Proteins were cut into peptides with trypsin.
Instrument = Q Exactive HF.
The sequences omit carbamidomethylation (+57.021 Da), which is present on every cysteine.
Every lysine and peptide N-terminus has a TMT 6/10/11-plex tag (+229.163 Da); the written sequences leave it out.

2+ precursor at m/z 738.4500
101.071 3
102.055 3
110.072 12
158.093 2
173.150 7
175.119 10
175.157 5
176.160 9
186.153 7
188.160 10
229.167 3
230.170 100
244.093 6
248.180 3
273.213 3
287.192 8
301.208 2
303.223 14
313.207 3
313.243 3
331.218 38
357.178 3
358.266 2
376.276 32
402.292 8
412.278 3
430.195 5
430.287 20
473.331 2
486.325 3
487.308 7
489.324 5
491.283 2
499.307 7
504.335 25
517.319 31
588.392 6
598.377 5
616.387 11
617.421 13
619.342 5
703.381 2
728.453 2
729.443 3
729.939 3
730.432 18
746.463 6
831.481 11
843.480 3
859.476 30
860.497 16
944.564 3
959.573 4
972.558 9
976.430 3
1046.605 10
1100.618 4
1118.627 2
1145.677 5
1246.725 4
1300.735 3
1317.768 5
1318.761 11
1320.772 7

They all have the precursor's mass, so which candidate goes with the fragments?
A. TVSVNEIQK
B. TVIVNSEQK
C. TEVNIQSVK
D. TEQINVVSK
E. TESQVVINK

A

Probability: 99%
Ion assignments:
mz,ion
230.17,intact tag
331.22,b1
376.28,y1
517.32,b3
859.48,b6
504.34,y2
430.29,b2
730.43,b5
860.50,y5
303.22,a1
617.42,y3
831.48,a6
616.39,b4
1046.61,y7
972.56,b7
402.29,a2
499.31,b3-H2O
487.31,y2-NH3
746.46,y4
588.39,a4
244.09,internal NE
489.32,a3
1145.68,y8
598.38,b4-H2O
430.20,internal SVNE
1100.62,b8
959.57,y6
412.28,b2-H2O
729.94,precursor-NH3(2+)
843.48,y5-NH3
729.44,precursor-H2O(2+)
357.18,internal NEI
101.07,imm. Q
102.06,imm. E
944.56,a7
486.33,y2-H2O
358.27,y1-H2O
728.45,y4-H2O